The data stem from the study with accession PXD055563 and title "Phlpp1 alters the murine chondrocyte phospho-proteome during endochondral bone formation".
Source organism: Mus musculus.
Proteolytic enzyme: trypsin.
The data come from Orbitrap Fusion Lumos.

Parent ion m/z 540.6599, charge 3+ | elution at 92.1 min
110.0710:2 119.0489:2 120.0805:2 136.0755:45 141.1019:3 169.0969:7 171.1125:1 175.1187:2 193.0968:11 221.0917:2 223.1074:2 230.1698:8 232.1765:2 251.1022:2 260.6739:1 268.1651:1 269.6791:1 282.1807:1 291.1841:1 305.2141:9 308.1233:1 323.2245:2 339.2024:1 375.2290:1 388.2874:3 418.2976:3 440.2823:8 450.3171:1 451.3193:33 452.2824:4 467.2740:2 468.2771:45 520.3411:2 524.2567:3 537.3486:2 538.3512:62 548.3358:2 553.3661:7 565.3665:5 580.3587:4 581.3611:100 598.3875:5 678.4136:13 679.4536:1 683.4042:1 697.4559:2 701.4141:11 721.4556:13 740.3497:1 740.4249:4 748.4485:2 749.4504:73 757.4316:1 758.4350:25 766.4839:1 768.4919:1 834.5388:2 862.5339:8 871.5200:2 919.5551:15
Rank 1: (tmtpro)-YLPALGYSK(tmtpro) [almost certain, 99%]
Mods: a TMTpro tag on the N-terminus and a TMTpro tag on K9 | Calculated mass: 1618.9580 Da | Matched intensity: 88% | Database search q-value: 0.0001 | Protein's organism: Mus musculus | Neutral mass: 1618.958 Da | Residues whose order the peaks leave open: none
Ion assignments: 136.0755 [Y immonium], 141.1019 [PA-CO internal], 169.0969 [PA internal], 171.1125 [LG internal], 193.0968 [GY-CO internal], 221.0917 [GY internal], 223.1074 [YS-CO internal], 251.1022 [YS internal], 260.6739 [y2-H2O++], 269.6791 [y2++], 282.1807 [LPA internal], 305.2141 [cleaved tag], 308.1233 [GYS internal], 339.2024 [PALG internal], 440.2823 [a1], 451.3193 [y1], 468.2771 [b1], 520.3411 [y2-H2O], 538.3512 [y2], 553.3661 [a2], 581.3611 [b2], 678.4136 [b3], 683.4042 [y3-H2O], 701.4141 [y3], 721.4556 [a4], 740.4249 [y4-H2O], 749.4504 [b4], 758.4350 [y4], 834.5388 [a5], 862.5339 [b5], 871.5200 [y5], 919.5551 [b6]